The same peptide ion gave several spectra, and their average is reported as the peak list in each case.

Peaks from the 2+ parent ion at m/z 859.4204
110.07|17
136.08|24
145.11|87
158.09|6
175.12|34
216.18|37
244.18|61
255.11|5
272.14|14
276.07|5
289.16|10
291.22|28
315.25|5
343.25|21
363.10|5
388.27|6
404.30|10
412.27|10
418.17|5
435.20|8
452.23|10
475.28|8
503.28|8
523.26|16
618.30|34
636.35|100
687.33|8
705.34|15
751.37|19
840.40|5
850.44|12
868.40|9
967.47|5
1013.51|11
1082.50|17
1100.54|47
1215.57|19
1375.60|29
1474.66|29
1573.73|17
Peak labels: 636.35 is y5, 145.11 is whole tag, 244.18 is b1, 1100.54 is y9, 216.18 is a1, 175.12 is y1, 618.30 is b4, 1375.60 is y11, 1474.66 is y12, 136.08 is Imm-Y, 343.25 is b2, 1215.57 is y10, 751.37 is y6, 1082.50 is b8, 523.26 is y4, 705.34 is b5, 272.14 is y2-NH3, 850.44 is y7, 1013.51 is y8, 289.16 is y2, 452.23 is y3, 868.40 is b6, 687.33 is b5-H2O, 435.20 is y3-NH3, 503.28 is b3, 475.28 is a3, 158.09 is y1-NH3, 363.10 is int C[Carbamidomethyl]DS, 967.47 is b7, 315.25 is a2, 840.40 is a6, 276.07 is int C[Carbamidomethyl]D
Proposed peptide: [iTRAQ4plex]-VVC[Carbamidomethyl]DSYVDLAYNR (99%)
Mods: an iTRAQ 4-plex tag on the N-terminus and carbamidomethylation on C3
Bond coverage: 12 of 12

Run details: Sample species: Plasmodium falciparum. Fragmentation mode: HCD.